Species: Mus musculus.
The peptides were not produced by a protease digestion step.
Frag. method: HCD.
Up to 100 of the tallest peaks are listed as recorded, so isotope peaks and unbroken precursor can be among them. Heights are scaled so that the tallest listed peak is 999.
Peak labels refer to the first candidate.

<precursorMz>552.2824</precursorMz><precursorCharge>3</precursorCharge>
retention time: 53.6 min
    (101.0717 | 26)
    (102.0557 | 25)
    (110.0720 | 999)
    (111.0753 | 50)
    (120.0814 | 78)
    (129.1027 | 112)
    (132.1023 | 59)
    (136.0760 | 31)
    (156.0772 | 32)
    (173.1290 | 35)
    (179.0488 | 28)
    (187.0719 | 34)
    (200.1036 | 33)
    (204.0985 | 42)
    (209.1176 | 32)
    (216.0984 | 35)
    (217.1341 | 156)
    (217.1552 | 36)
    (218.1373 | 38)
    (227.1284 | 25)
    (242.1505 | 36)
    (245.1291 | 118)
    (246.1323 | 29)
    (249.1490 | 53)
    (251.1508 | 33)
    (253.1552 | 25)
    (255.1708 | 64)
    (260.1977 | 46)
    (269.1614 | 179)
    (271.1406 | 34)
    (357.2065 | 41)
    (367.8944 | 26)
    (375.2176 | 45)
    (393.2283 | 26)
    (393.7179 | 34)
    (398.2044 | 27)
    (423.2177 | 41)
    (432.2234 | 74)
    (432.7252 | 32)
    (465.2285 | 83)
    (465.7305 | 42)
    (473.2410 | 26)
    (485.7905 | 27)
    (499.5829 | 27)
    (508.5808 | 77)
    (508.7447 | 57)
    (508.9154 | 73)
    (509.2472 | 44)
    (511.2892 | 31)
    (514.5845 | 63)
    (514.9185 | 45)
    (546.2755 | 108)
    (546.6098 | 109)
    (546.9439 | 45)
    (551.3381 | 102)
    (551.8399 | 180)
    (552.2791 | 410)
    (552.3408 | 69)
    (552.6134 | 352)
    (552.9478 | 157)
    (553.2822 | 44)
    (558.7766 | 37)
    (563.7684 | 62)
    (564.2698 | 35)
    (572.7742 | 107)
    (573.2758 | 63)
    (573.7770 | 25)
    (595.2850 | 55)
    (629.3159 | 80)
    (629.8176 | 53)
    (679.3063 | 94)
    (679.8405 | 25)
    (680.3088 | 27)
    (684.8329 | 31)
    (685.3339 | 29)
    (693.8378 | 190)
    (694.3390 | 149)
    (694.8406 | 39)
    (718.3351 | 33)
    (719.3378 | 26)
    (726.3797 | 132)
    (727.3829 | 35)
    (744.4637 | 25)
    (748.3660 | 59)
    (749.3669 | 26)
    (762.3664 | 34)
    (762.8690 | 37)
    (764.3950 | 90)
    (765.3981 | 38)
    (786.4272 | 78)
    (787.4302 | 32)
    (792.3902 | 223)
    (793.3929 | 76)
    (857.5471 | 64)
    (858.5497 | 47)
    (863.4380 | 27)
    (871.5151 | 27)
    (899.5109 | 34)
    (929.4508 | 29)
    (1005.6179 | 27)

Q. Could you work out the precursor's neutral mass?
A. It is 1653.825 Da, since (m/z − 1.00728) × 3 gives that value.

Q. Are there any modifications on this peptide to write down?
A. Yes, the peptide bears acetylation on the N-terminus.

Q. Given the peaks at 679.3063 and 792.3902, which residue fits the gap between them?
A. A difference of 113.0839 is observed; it matches leucine or isoleucine (L/I), residue mass 113.0841.

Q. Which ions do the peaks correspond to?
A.
  110.0720 H immonium
  552.2791 prec³⁺
  552.6134 prec³⁺ iso1
  792.3902 b6
  693.8378 b11²⁺
  269.1614 y2
  552.9478 prec³⁺ iso2
  694.3390 b11²⁺ iso1
  726.3797 y6
  546.6098 prec-H2O³⁺ iso1
  546.2755 prec-H2O³⁺
  572.7742 b9²⁺
  679.3063 b5
  764.3950 a6
  465.2285 b7²⁺
  629.3159 b10²⁺
  793.3929 b6 iso1
  432.2234 y7²⁺
  573.2758 b9²⁺ iso1
  563.7684 b9-H2O²⁺
  132.1023 y1
  508.7447 b8²⁺
  629.8176 b10²⁺ iso1
  111.0753 H immonium iso1
  546.9439 prec-H2O³⁺ iso2
  553.2822 prec³⁺ iso3
  509.2472 b8²⁺ iso1
  465.7305 b7²⁺ iso1
  423.2177 y7-H2O²⁺
  694.8406 b11²⁺ iso2
  765.3981 a6 iso1
  762.8690 b12²⁺ iso1
  242.1505 int. QL
  216.0984 int. SQ
  564.2698 b9-H2O²⁺ iso1
  727.3829 y6 iso1
  762.3664 b12²⁺
  251.1508 y2-H2O
  432.7252 y7²⁺ iso1
  136.0760 Y immonium
  684.8329 b11-H2O²⁺
  511.2892 y4
  929.4508 b7
  685.3339 b11-H2O²⁺ iso1
  680.3088 b5 iso1
  398.2044 y3
  863.4380 y7
  101.0717 Q immonium
  102.0557 E immonium
  573.7770 b9²⁺ iso2

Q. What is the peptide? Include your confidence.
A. (+42.01)-TDRYTIHSQLEHL
ID confidence: confident, 99%

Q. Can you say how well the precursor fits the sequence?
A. The computed m/z is 552.2776; the error is therefore +8.6 ppm.

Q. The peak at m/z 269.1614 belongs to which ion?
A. The peak at m/z 269.1614 is y2: the last 2 residues (HL), charge 1+.